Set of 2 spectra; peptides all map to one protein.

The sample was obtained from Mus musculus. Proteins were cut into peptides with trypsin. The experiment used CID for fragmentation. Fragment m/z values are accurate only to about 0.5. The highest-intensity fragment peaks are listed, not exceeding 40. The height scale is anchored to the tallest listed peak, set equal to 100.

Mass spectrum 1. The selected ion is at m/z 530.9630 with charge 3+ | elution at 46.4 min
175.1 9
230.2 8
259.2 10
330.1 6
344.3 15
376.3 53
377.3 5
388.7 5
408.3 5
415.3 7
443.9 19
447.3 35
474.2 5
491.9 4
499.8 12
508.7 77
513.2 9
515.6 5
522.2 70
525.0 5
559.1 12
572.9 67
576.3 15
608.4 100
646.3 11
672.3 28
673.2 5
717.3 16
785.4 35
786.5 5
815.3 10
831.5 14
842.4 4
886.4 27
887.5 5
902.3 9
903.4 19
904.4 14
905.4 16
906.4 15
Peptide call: [TMT6plex]-QQSLEAEEAK[TMT6plex] [secure]
Fragment annotation: 376.3: y1; 377.3: y1 isotope; 388.7: y5++; 408.3: b5++; 443.9: b6++; 447.3: y2; 508.7: b7++; 525.0: precursor-H2O+++; 572.9: b8++; 576.3: y3; 608.4: b9++; 815.3: b5; 886.4: b6; 887.5: b6 isotope; 905.4: y6

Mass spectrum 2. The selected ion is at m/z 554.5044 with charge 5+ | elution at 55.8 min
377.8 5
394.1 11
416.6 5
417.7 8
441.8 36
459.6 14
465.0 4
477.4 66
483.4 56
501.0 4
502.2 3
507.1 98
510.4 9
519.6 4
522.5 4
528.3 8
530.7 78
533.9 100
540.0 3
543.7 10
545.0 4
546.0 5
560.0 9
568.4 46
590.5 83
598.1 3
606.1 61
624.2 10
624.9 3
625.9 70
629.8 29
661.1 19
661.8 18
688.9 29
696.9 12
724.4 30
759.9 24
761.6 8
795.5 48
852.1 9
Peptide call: [TMT6plex]-K[TMT6plex]SESEVEEAAAIIAQRPDNPR [secure]
Fragment annotation: 377.8: y6++; 394.1: y10+++; 417.7: y11+++; 477.4: y8++; 510.4: b5++; 533.9: y9++; 560.0: b6++; 590.5: y10++; 598.1: y5; 625.9: y11++; 661.8: y12++; 688.9: b8++; 696.9: y13++; 724.4: b9++ or b16+++; 759.9: b10++; 761.6: y14++; 795.5: b11++; 852.1: b12++

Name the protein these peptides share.
Drebrin (Dbn1, Q9QXS6).

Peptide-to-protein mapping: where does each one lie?
QQSLEAEEAK (239-248), KSESEVEEAAAIIAQRPDNPR (271-291).

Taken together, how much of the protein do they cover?
The peptides include 31 of the 706 residues of the protein (4%).